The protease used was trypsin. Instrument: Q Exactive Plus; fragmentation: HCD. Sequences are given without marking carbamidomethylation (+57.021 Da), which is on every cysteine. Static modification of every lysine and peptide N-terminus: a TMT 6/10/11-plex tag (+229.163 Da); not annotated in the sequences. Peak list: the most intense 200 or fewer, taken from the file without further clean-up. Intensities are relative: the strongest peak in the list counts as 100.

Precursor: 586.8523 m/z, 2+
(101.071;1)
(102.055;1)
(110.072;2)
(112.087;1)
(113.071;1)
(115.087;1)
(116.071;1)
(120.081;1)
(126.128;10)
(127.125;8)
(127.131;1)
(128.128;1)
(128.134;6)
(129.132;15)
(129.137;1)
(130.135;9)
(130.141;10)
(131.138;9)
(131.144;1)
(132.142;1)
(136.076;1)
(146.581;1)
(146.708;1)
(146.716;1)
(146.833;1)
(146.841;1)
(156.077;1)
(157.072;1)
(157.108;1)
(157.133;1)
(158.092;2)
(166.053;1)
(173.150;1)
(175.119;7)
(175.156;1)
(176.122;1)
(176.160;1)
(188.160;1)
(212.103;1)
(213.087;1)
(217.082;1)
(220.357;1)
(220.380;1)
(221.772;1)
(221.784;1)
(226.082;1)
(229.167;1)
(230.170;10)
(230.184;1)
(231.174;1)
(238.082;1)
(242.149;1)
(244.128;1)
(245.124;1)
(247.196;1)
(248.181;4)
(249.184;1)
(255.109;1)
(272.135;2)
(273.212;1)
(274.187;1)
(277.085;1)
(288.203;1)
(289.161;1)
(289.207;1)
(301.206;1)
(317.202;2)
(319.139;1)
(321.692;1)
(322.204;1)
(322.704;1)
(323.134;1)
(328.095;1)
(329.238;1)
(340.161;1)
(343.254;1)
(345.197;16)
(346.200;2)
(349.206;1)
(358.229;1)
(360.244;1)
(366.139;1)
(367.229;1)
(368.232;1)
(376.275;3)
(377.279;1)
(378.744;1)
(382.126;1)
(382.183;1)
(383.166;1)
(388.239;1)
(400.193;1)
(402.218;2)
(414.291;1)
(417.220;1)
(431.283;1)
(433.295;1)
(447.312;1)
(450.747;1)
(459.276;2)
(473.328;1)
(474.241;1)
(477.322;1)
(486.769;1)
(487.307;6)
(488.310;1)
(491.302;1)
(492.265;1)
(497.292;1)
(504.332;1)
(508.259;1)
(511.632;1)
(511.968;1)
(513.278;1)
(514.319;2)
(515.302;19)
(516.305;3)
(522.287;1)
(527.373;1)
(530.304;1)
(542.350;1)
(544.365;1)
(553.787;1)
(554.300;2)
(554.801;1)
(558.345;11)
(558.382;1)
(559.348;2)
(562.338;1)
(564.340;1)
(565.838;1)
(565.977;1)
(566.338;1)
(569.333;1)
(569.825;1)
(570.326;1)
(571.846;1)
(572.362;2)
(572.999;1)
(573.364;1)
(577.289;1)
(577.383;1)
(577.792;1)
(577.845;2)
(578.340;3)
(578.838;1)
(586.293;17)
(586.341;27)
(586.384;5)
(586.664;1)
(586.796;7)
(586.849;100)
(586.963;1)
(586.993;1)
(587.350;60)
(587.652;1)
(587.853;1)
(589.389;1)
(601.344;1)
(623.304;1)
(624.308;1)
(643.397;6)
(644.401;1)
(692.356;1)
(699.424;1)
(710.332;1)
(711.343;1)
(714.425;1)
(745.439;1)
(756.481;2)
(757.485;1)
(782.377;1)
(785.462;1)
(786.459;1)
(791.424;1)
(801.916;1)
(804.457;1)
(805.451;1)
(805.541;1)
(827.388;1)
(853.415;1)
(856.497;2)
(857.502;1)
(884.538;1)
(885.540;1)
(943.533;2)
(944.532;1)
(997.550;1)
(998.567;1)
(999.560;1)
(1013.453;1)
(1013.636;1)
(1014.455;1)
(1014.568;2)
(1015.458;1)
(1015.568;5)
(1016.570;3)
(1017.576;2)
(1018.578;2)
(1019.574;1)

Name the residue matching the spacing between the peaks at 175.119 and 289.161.
The match is asparagine (N): gap 114.042, residue mass 114.043.

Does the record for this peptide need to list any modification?
No, none.

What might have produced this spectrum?
SAALAIQNR
Assignment confidence: 0.99
Runners-up: none found

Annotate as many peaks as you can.
101.071 imm. Q, 112.087 imm. R-NH3, 126.128 tag reporter, 127.125 tag reporter, 127.131 tag reporter, 128.128 tag reporter, 128.134 tag reporter, 129.132 tag reporter, 129.137 tag reporter, 130.135 tag reporter, 130.141 tag reporter, 131.138 tag reporter, 131.144 tag reporter, 132.142 tag reporter iso1, 157.108 y1-H2O, 158.092 y1-NH3, 175.119 y1, 176.122 y1 iso1, 230.170 cleaved tag, 231.174 cleaved tag iso1, 272.135 y2-NH3, 289.161 y2, 289.207 a1, 317.202 b1, 349.206 y6-NH3 2+, 360.244 a2, 388.239 b2, 400.193 y3-NH3, 417.220 y3, 431.283 a3, 459.276 b3, 513.278 y4-NH3, 530.304 y4, 544.365 a4, 572.362 b4, 573.364 b4 iso1, 577.845 prec-H2O 2+, 578.340 prec-NH3 2+, 578.838 prec-NH3 2+ iso1, 586.849 prec 2+, 587.350 prec 2+ iso1, 587.853 prec 2+ iso2, 601.344 y5, 643.397 b5, 644.401 b5 iso1, 714.425 y6, 756.481 b6, 757.485 b6 iso1, 785.462 y7, 786.459 y7 iso1, 856.497 y8, 857.502 y8 iso1, 884.538 b7, 885.540 b7 iso1

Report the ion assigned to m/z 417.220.
m/z 417.220 represents y3, namely the last 3 residues (QNR), charge 1+.

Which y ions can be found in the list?
y1, y2, y3, y4, y5, y6, y7 and y8.